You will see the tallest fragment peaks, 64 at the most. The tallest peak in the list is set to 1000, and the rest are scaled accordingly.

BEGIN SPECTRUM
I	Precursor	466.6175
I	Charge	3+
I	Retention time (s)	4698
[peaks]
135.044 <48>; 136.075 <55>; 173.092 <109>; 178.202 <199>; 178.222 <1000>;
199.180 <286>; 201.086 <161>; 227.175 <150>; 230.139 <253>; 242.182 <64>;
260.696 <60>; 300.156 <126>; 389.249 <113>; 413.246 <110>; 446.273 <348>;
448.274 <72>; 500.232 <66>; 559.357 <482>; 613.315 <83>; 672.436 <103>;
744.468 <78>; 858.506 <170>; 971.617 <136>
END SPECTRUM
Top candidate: LLAELDAIIGK[GG]K
Reliability: highly likely, 95%
Elemental formula: C63H112N16O19; Monoisotopic mass: 1396.8290 Da; Error: +1.2 ppm; Matched intensity: 42%; From protein: MORC family CW-type zinc finger protein 3 (MORC3, Q14149); Protein's organism: Homo sapiens; Residues whose order the peaks leave open: A3-L5, D6-A7, K11-K12
Annotation:
389.249 y2
446.273 y3
559.357 y4
672.436 y5
858.506 y7
227.175 b2
199.180 a2
300.156 internal LDA

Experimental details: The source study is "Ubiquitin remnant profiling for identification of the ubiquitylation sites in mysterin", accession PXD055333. The analysed material came from Homo sapiens. Conditions of this sample: strain: HEK293T; material: cells; genotype: mysterin wild type overexpression; extract: K-ε-GG ubiquitin remnant peptide enrichment. The digesting enzyme was trypsin. Fragment spectra were generated by HCD and measured on Orbitrap Fusion Lumos.